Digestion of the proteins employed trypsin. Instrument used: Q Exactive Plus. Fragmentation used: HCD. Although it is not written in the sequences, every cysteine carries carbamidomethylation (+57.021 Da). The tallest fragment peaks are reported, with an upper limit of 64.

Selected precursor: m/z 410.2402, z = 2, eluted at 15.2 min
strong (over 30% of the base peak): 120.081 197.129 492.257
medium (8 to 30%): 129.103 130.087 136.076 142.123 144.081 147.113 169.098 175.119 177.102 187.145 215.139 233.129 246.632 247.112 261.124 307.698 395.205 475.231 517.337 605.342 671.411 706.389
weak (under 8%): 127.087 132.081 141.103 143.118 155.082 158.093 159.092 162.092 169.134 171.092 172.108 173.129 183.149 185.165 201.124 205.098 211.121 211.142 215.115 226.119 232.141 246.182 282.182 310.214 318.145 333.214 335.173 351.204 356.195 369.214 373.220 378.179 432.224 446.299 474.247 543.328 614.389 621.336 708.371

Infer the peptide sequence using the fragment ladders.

Converting the precursor at m/z 410.2402 (2+) to neutral mass gives 818.466 Da.

From the C-terminus, the y series, with water plus one proton (19.018) as its origin:
y1 175.119: +156.101 = R
y2 232.141: +57.022 = G
y3 395.205: +163.064 = Y
y4 492.257: +97.052 = P
y5 605.342: +113.085 = L/I
y6 706.389: +101.047 = T
Gap between the last y ion and the whole peptide (MH+): 113.08 = L/I

Peptide match ITIPYGR; calc. mass 818.465 Da. The mass differences alone cannot distinguish L from I.

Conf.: confident
Annotated peaks: 492.257 (y4); 197.129 (b2-H2O); 187.145 (a2); 175.119 (y1); 605.342 (y5); 706.389 (y6); 215.139 (b2); 246.632 (y4++); 475.231 (y4-NH3); 233.129 (internal-PY-CO); 395.205 (y3); 136.076 (immonium Y); 261.124 (internal-PY); 158.093 (y1-NH3); 232.141 (y2); 378.179 (y3-NH3); 474.247 (y4-H2O); 183.149 (internal-IP-CO); 318.145 (internal-PYG); 215.115 (y2-NH3); 310.214 (b3-H2O); 211.142 (internal-IP)
Probably co-isolated: FGPALSVK [z=2] - 147.113 (y1); 205.098 (b2); 246.182 (y2); 333.214 (y3); 446.299 (y4); 517.337 (y5); 614.389 (y6); 671.411 (y7)